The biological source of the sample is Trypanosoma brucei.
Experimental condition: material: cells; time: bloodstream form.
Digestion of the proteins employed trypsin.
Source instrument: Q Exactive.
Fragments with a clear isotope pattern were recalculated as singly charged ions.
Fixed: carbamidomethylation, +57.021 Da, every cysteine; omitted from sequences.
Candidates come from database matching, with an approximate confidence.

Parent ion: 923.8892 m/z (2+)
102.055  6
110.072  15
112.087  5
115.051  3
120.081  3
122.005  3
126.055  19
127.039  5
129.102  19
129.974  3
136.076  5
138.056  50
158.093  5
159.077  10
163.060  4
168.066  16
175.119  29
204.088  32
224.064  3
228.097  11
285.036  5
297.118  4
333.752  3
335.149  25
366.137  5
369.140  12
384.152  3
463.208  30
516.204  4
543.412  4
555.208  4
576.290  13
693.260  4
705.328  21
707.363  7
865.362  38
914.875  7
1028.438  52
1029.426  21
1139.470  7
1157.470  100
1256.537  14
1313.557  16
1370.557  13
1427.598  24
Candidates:
  GTSSSGGGVEYCELQCR (almost certain)
PTMs: only the fixed ones; Calculated mass: 1845.7622 Da; Protein: Cilia- and flagella-associated protein 300 (Tb04.1D20.120, Q57Y38); Protein positions: 101-117
What each peak is: 1157.470 (y8), 865.362 (y6), 463.208 (y3), 175.119 (y1), 335.149 (y2), 1427.598 (y12), 705.328 (y5), 1313.557 (y10), 1256.537 (y9), 576.290 (y4), 228.097 (b3-H2O), 159.077 (b2), 1139.470 (y8-H2O), 914.875 (parent-H2O^2), 102.055 (Imm-E), 158.093 (y1-NH3), 136.076 (Imm-Y), 112.087 (Imm-R-NH3), 516.204 (b7-H2O), 115.051 (int. GG)